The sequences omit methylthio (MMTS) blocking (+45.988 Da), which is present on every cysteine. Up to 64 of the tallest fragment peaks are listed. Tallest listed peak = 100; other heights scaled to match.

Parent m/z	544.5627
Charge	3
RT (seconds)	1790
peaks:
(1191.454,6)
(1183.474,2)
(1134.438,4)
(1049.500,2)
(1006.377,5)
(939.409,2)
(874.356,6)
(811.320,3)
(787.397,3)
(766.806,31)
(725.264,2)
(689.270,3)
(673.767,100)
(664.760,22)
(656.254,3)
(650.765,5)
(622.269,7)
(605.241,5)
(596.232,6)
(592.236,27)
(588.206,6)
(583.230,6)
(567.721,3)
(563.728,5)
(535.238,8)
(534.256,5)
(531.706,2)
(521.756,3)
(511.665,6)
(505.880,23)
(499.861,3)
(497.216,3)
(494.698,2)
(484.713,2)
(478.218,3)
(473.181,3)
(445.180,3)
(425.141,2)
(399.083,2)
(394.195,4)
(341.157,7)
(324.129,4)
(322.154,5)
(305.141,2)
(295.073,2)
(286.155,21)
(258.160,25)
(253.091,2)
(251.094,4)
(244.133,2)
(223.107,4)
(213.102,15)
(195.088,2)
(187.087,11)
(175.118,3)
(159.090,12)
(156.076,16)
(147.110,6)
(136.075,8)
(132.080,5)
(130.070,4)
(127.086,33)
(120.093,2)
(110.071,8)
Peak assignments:
156.076	y1
213.102	y2
341.157	y3
478.218	y4
535.238	y5
622.269	y6
874.356	y8
563.728	y10(2+)
592.236	y11(2+)
673.767	y12(2+)
766.806	y13(2+)
286.155	b2
195.088	y2-H2O
324.129	y3-NH3
605.241	y6-NH3
583.230	y11-H2O(2+)
664.760	y12-H2O(2+)
258.160	a2
253.091	internal-DH
425.141	internal-GDHD
473.181	internal-YGDH
110.071	immonium H
136.075	immonium Y
159.090	immonium W
What it could be:
1. VWYGDHDHSGHQGH: near certain
Matched intensity: 64%; Cleavages seen: 11 of 13; Taxon: Heligmosomoides polygyrus; Observed mass: 1630.666 Da; Termini: one end was not made by the enzyme

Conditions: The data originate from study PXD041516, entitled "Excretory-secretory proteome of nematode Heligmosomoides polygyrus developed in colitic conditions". Taxonomy: Heligmosomoides polygyrus bakeri. The study compares the excretory-secretory proteins of Heligmosomoides polygyrus bakeri fourth-stage larvae, males and females, that developed in mice with dextran sulphate sodium-induced colitis or in untreated control mice. Larvae were collected six days after infection, cultured by sex, and their secreted proteins identified by LC-MS/MS. Sample details: material: excretory-secretory products; time: L4 stage (6 days post infection). Digest: trypsin. Note that the instrument was LTQ Orbitrap Elite.